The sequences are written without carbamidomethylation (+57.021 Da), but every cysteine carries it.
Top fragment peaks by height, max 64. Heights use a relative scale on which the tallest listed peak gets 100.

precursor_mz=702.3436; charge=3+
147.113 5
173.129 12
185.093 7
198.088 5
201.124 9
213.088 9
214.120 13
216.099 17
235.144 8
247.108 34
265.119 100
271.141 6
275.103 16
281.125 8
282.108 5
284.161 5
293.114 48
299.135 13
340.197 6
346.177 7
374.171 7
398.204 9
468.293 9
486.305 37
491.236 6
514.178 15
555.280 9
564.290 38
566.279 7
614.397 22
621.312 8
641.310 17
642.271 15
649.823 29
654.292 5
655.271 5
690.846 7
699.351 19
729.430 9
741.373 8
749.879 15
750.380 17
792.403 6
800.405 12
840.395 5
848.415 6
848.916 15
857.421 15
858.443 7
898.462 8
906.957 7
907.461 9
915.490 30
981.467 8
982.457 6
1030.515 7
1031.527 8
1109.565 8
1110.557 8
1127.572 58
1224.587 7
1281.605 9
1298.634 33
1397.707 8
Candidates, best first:
* EYVNTTVGNPDGEDKPNKK [almost certain]
Mods: none
Chemical formula: C89H141N25O34
Theoretical neutral mass: 2104.0073 Da
Precursor error: +0.8 ppm
Intensity explained: 85%
Bonds covered: 14 of 18
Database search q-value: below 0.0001
Organism: Gibberella zeae
Precursor neutral mass: 2104.009 Da
Order taken from the database: E1-Y2, G12-E13, P16-K18
Explained peaks:
147.113 5 (y1)
173.129 12 (internal TV-CO)
185.093 7 (internal PD-CO)
198.088 5 (internal NT-H2O)
201.124 9 (internal TV)
213.088 9 (internal PD)
214.120 13 (internal VN)
216.099 17 (internal NT)
235.144 8 (y4-NH3^2)
247.108 34 (?)
265.119 100 (a2)
271.141 6 (internal VGN)
275.103 16 (b2-H2O)
281.125 8 (?)
282.108 5 (?)
284.161 5 (?)
293.114 48 (b2)
299.135 13 (?)
340.197 6 (internal KPN)
346.177 7 (?)
374.171 7 (b3-H2O)
398.204 9 (?)
468.293 9 (y4-H2O)
486.305 37 (y4)
491.236 6 (?)
514.178 15 (internal PDGED)
555.280 9 (y10-H2O^2)
564.290 38 (y10^2)
566.279 7 (?)
614.397 22 (y5)
621.312 8 (y11^2)
641.310 17 (y12-NH3^2)
642.271 15 (internal PDGEDK)
649.823 29 (y12^2)
654.292 5 (?)
655.271 5 (?)
690.846 7 (y13-NH3^2)
699.351 19 (y13^2)
729.430 9 (y6)
741.373 8 (y14-NH3^2)
749.879 15 (y14^2)
750.380 17 (y14^2 iso1)
792.403 6 (?)
800.405 12 (y15^2)
840.395 5 (?)
848.415 6 (y16-H2O^2)
848.916 15 (y16-NH3^2)
857.421 15 (y16^2)
858.443 7 (?)
898.462 8 (y8-NH3)
906.957 7 (y17^2)
907.461 9 (y17^2 iso1)
915.490 30 (y8)
981.467 8 (?)
982.457 6 (?)
1030.515 7 (y9)
1031.527 8 (y9 iso1)
1109.565 8 (y10-H2O)
1110.557 8 (y10-NH3)
1127.572 58 (y10)
1224.587 7 (y11-NH3)
1281.605 9 (y12-NH3)
1298.634 33 (y12)
1397.707 8 (y13)

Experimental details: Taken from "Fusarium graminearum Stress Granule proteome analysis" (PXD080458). The biological material was derived from Fusarium graminearum. Conditions of this sample: extract: stress granule-enriched fraction. Digestion: trypsin. The mass spectrometer used for acquisition was Q Exactive.